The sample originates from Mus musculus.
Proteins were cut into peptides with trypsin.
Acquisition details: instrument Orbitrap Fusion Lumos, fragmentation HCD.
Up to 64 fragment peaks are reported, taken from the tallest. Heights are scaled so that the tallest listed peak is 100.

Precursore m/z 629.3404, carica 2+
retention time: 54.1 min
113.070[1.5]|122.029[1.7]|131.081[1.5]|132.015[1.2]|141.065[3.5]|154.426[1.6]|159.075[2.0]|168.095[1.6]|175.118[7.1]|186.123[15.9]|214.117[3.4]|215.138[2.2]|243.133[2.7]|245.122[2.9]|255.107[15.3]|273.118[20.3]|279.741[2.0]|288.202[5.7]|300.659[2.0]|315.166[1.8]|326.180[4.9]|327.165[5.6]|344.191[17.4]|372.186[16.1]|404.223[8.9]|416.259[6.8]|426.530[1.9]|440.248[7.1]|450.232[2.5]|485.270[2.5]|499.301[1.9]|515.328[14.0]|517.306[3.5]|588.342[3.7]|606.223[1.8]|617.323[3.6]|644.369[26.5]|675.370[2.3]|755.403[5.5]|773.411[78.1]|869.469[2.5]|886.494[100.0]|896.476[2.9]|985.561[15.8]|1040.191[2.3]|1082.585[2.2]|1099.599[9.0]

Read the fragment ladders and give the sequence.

The precursor, m/z 629.3404 with charge state 2+, has neutral mass 1256.666 Da.

The y ladder begins at 19.018 (water plus a proton) and is read from the C-terminus:
y1 175.118: +156.100 = R
y2 288.202: +113.084 = L/I
y3 416.259: +128.057 = Q
y4 515.328: +99.069 = V
y5 644.369: +129.041 = E
y6 773.411: +129.042 = a mass that would fit E
y7 886.494: +113.083 = L/I
y8 985.561: +99.067 = V
y9 1099.599: +114.038 = N
Difference between MH+ and the last y ion: 158.07 = maybe A + S, or G + T; order not shown

b series, reading in from the N-terminus, initial value a proton (1.007):
b2 159.075: +158.068 = maybe A + S, or G + T; order not shown
b3 273.118: +114.043 = N
b4 372.186: +99.068 = V
b5 485.270: +113.084 = L/I

Reading, N- to C-terminus: {158.068}NVL{129.042}EVQLR (unresolved stretches are given as masses). Any L could be I.

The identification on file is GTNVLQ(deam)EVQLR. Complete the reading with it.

158.068 Da is GT, whose residues add up to 158.069.
129.042 Da is Q(deam), whose residues add up to 129.043.
The whole peptide comes to 1256.672 Da, against 1256.666 measured.

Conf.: high
Fragment annotation:
131.081	a2
141.065	b2-18
159.075	b2
175.118	y1
186.123	int. NV-28
214.117	int. NV
215.138	int. LQ(deam)-28
243.133	int. LQ(deam)
245.122	a3
255.107	b3-18
273.118	b3
288.202	y2
315.166	int. TNV
344.191	a4
372.186	b4
416.259	y3
485.270	b5
515.328	y4
644.369	y5
755.403	y6-18
773.411	y6
869.469	y7-17
886.494	y7
985.561	y8
1082.585	y9-17
1099.599	y9